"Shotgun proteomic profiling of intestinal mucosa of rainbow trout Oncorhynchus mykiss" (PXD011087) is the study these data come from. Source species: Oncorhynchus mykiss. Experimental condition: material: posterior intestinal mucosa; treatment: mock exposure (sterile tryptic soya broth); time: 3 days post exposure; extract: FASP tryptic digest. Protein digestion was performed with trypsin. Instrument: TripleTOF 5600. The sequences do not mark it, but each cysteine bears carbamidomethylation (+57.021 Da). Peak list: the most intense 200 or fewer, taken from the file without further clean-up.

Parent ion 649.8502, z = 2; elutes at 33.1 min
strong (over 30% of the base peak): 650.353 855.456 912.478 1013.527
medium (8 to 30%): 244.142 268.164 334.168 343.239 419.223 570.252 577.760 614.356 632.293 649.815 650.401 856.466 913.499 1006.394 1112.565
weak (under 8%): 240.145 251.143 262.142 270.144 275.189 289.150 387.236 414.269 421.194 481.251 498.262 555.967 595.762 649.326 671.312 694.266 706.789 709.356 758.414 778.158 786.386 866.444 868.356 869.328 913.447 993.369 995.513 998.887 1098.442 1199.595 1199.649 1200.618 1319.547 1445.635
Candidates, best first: {"VSVTGPSGAEAPVK": "secure, 99%"}
PTMs: none | Calculated monoisotopic mass: 1297.6878 Da | Precursor error: -1.5 ppm | Bonds covered: 8 of 13 | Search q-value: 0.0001 | Precursor neutral mass: 1297.686 Da | Residues the ladder does not order: S2-V3, S7-G8, A9-E10, P12-K14
Matched peaks: y3 (343.24); y4 (414.27); y6 (614.36); y8 (758.41); y9 (855.46); y10 (912.48); y11 (1013.53); y13 (1199.65); y9-H2O++ (419.22); y11-H2O (995.51); y11-H2O++ (498.26); b3-H2O (268.16); y9 iso1 (856.47)